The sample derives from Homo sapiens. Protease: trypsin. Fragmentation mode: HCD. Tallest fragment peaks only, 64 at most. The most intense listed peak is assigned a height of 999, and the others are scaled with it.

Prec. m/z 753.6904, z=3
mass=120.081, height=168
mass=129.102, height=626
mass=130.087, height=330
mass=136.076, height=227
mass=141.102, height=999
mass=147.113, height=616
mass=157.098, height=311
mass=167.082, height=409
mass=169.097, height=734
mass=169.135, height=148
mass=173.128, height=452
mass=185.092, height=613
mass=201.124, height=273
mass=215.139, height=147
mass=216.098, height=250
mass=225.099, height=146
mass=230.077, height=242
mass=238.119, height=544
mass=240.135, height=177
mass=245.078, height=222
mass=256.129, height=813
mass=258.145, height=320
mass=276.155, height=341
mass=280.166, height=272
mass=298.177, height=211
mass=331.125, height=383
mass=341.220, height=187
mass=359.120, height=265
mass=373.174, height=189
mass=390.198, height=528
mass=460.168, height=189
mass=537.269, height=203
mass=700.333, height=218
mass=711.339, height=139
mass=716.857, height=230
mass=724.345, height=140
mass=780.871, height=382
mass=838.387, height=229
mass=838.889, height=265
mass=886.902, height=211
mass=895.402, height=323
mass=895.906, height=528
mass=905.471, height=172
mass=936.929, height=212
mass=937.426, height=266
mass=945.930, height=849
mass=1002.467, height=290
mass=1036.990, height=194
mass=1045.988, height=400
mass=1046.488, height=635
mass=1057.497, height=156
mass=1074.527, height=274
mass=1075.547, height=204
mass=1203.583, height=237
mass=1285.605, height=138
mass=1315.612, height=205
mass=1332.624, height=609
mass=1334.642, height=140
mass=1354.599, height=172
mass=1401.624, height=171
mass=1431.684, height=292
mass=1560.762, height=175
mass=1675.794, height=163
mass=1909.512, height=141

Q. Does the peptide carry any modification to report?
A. No.

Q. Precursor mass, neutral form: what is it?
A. Result 2258.049 Da; calc: (m/z − 1.00728) × 3.

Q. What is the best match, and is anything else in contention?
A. APSLTNDEVEEFRAYFNEK
Estimated confidence: secure

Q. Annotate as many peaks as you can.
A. F immonium at 120.081, y1-H2O at 129.102, y1-NH3 at 130.087, Y immonium at 136.076, a2 at 141.102, y1 at 147.113, internal PS-CO at 157.098, internal PS-H2O at 167.082, b2 at 169.097, internal SL-CO at 173.128, internal PS at 185.092, internal SL at 201.124, internal LT at 215.139, internal TN at 216.098, internal ND at 230.077, b3-H2O at 238.119, internal DE at 245.078, b3 at 256.129, y2-H2O at 258.145, y2 at 276.155, internal PSL-H2O at 280.166, internal PSL at 298.177, internal TND at 331.125, internal NDE at 359.120, y3-NH3 at 373.174, y3 at 390.198, internal TNDE at 460.168, y4 at 537.269, y5 at 700.333, y12++ at 780.871, y13++ at 838.387, y13++ M+1 at 838.889, y14-NH3++ at 886.902, y14++ at 895.402, y14++ M+1 at 895.906, y15-H2O++ at 936.929, y15-NH3++ at 937.426, y15++ at 945.930, y16++ at 1002.467, y17-H2O++ at 1036.990, y17++ at 1045.988, y17++ M+1 at 1046.488, y8-NH3 at 1057.497, y8 at 1074.527, y9 at 1203.583, y10-NH3 at 1315.612, y10 at 1332.624, y11 at 1431.684